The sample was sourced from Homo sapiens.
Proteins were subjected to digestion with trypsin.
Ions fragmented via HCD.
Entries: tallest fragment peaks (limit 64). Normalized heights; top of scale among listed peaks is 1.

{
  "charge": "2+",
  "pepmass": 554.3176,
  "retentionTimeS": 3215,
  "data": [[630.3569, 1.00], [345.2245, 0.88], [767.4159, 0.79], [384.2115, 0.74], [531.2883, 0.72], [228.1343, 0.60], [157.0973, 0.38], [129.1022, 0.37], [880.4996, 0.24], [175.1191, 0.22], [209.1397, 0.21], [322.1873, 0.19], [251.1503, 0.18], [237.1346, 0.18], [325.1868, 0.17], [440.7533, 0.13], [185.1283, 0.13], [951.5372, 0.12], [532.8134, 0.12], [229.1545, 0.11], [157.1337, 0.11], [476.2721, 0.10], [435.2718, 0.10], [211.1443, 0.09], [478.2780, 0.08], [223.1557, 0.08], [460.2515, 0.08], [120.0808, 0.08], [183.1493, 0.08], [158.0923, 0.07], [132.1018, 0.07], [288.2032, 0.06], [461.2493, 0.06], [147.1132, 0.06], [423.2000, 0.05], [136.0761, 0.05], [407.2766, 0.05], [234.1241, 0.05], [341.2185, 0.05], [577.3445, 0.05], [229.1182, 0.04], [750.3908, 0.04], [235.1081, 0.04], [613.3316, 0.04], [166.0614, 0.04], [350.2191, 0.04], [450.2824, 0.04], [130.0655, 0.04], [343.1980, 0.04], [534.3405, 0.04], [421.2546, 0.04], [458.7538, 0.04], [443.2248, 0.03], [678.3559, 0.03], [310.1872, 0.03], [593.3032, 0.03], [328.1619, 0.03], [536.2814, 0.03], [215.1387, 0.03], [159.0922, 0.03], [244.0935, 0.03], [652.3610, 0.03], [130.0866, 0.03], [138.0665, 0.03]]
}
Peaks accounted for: 175.12 -> y1 +R, 288.20 -> y2 +L, 345.22 -> y3 +G, 460.25 -> y4 +D, 531.29 -> y5 +A, 630.36 -> y6 +V, 767.42 -> y7 +H, 384.21 -> y7++, 880.50 -> y8 +L, 440.75 -> y8++, 951.54 -> y9 +A, 476.27 -> y9++, 157.10 -> b1 +(+43.01)-I, 228.13 -> b2 +A, 341.22 -> b3 +L, 478.28 -> b4 +H, 577.34 -> b5 +V, 158.09 -> y1-NH3, 443.22 -> y4-NH3, 613.33 -> y6-NH3, 750.39 -> y7-NH3, 129.10 -> a1, 450.28 -> a4, 157.13 -> internal-AL-CO, 185.13 -> internal-AL, 209.14 -> internal-HV-CO, 223.16 -> internal-LH-CO, 237.13 -> internal-HV, 244.09 -> internal-ADG, 251.15 -> internal-LH, 322.19 -> internal-ALH, 350.22 -> internal-LHV, 421.25 -> internal-ALHV, 423.20 -> internal-HVAD
Sequences that fit:
  (+43.01)-IALHVADGLR [0.99]
Mods: carbamylation on the N-terminus
Bonds covered: 9 of 9
Taxon: Homo sapiens
Measured neutral mass: 1106.621 Da
Residues the ladder does not order: none